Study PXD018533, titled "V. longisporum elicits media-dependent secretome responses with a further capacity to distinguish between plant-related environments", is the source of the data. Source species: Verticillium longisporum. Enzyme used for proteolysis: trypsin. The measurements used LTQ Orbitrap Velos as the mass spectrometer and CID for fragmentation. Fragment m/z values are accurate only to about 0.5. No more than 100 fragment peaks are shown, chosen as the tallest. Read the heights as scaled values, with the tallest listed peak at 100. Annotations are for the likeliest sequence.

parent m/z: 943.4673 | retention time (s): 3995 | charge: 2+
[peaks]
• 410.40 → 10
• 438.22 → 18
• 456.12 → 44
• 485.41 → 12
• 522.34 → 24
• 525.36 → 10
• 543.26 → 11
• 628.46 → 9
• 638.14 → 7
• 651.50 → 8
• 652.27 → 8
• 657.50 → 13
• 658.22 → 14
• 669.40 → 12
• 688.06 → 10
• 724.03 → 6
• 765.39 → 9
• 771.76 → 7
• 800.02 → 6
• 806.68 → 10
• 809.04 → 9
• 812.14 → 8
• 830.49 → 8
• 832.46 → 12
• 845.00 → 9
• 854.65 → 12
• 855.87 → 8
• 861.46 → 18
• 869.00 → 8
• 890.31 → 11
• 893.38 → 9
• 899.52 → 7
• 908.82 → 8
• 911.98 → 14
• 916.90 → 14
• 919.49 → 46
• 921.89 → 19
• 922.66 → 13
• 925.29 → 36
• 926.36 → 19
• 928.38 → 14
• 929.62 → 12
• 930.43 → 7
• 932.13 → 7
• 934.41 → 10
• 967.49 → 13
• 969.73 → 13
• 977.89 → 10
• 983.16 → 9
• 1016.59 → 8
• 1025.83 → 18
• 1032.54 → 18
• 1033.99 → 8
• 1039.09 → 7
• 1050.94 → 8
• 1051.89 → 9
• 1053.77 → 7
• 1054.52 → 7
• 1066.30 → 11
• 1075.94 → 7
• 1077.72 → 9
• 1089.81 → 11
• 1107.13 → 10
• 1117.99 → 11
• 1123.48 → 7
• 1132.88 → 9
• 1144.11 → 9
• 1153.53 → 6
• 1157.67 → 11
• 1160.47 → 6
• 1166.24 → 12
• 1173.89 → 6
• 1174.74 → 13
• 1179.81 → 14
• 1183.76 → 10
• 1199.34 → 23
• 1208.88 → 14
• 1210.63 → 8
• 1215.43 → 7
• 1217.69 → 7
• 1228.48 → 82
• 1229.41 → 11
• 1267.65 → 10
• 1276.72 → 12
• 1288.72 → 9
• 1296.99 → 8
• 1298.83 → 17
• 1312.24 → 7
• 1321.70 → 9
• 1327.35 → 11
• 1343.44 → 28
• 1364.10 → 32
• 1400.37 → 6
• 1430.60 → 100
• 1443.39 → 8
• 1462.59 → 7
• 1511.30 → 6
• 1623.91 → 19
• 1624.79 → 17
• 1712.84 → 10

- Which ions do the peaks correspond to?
  y4: 522.34
y5 +F: 669.40
y6 +Y: 832.46
y7 +S: 919.49
y8 +L: 1032.54
y10 +PV: 1228.48
y12 +SD: 1430.60
y13++ +V: 765.39
y14++ +S: 809.04
b5: 456.12
b6 +S: 543.26
b7 +D: 658.22
b10 +PVL: 967.49
b11 +S: 1054.52
b12 +Y: 1217.69
y10-H2O: 1210.63
y14-H2O++: 800.02
b5-H2O: 438.22
precursor-H2O++: 934.41
y10 13C: 1229.41

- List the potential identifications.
  (-17.03)-QASSVSDPVLSYFFLDK
Conf.: 0.99
Other contenders: n/a